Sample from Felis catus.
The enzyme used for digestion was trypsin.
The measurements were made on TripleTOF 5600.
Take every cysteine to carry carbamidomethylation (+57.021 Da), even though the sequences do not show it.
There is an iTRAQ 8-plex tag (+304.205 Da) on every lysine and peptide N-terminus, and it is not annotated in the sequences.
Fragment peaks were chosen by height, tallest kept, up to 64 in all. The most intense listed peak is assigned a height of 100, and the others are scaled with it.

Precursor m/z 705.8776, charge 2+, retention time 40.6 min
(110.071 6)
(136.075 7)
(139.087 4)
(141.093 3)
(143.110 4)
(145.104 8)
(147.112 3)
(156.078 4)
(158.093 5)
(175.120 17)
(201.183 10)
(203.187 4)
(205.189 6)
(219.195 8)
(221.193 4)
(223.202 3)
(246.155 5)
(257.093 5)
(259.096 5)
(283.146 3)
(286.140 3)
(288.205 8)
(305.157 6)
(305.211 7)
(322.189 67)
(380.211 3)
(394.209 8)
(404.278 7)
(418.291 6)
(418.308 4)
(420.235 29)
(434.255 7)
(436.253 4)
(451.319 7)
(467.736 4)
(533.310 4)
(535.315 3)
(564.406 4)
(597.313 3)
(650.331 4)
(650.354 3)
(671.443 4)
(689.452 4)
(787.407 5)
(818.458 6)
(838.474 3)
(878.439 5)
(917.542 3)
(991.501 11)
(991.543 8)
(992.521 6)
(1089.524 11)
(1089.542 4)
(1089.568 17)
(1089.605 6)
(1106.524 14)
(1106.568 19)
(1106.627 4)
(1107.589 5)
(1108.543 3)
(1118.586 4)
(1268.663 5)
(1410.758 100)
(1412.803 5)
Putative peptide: DLGDIVGDFR
Confidence in the match: very high, 99%
Calculated mass: 1409.7457 Da
Precursor error: -3.6 ppm
Explained intensity: 50%
Backbone bonds with an ion: 6 of 9
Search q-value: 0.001
Species: Felis catus
Order taken from the database: G3-I5, G7-D8
Labelled peaks: 158.09: y1-NH3, 175.12: y1, 286.14: int LGD, 305.16: y2-NH3, 305.21: intact tag, 322.19: y2, 420.24: b1, 818.46: b5, 878.44: y8, 917.54: b6, 991.50: y9, 1089.57: b8, 1410.76: p